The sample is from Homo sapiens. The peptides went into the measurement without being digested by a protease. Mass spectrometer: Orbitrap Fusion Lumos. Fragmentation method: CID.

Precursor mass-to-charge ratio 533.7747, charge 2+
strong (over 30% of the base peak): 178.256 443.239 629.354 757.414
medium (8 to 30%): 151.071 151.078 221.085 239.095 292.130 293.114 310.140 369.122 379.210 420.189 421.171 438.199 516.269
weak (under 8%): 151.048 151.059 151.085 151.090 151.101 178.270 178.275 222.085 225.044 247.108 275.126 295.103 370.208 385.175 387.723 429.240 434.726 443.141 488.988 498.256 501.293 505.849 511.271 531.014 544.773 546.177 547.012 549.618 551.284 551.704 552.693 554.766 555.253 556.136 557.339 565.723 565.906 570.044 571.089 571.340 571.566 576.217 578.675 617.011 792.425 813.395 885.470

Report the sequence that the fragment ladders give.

With m/z 533.7747 and charge 2+, the precursor has a neutral mass of 1065.535 Da.

y ions, from the C-terminus, starting at water plus a proton (19.018):
y2 310.140: +291.122 = a mass that would fit Q + Y
y3 438.199: +128.059 = Q
y4 551.284: +113.085 = L/I
y6 792.425: +241.141 = a mass that would fit L/I + Q
MH+ minus the last y ion: 274.12 = tentatively H + H

The b series is read from the N-terminus and starts from a proton (1.007):
b2 275.126: +274.119 = tentatively H + H
b4 516.269: +241.143 = a mass that would fit L/I + Q
b5 629.354: +113.085 = L/I
b6 757.414: +128.060 = Q
b7 885.470: +128.056 = Q
Beyond the last b ion, up to the whole peptide (MH+, less water): 163.06 = Y

Reading, N- to C-terminus: [gap 274.119][gap 241.143]LQQY (unresolved stretches are given as masses). Leu and Ile weigh the same, so both are written L.

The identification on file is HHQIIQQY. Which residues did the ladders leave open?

Gap 274.119 -> HH (274.118)
Gap 241.143 -> QI (241.143)
Peptide mass: 1065.536 Da (calculated).

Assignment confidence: 99%
Fragment assignments:
ion	m/z
b(2)	275.126
y(2)-H2O	292.130
y(2)-NH3	293.114
y(2)	310.140
b(6)-H2O²⁺	370.208
b(6)²⁺	379.210
b(3)-H2O	385.175
y(3)-H2O	420.189
y(3)-NH3	421.171
b(7)-NH3²⁺	434.726
y(3)	438.199
b(7)²⁺	443.239
b(4)-H2O	498.256
b(4)	516.269
y(4)	551.284
b(5)	629.354
b(6)	757.414
y(6)	792.425
b(7)	885.470